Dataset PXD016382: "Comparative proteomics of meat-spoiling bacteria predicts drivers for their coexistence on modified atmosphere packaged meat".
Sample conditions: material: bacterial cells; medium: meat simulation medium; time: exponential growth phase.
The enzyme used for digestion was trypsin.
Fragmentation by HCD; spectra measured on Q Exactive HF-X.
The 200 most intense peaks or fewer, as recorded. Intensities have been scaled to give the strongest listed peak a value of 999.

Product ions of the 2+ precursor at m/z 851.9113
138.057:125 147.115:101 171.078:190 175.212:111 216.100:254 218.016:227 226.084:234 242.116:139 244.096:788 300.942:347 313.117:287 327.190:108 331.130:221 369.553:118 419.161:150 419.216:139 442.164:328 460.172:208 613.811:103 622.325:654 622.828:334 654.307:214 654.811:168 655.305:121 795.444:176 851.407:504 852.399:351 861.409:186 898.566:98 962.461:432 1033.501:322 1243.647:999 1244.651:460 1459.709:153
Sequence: NESEPLATSQQNQEK
Match probability: 0.99
Modified residues: none | Molecular formula: C68H111N21O30 | Bonds covered: 7 of 14 | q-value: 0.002
Fragment matches:
- 1243.647: y11
- 244.096: b2
- 622.325: y11^2
- 1244.651: y11 iso1
- 962.461: y8
- 622.828: y11^2 iso1
- 442.164: b4-H2O
- 1033.501: y9
- 313.117: b3-H2O
- 216.100: a2
- 226.084: b2-H2O
- 331.130: b3
- 460.172: b4
- 861.409: y7
- 1459.709: y13
- 613.811: y11-NH3^2
- 147.115: y1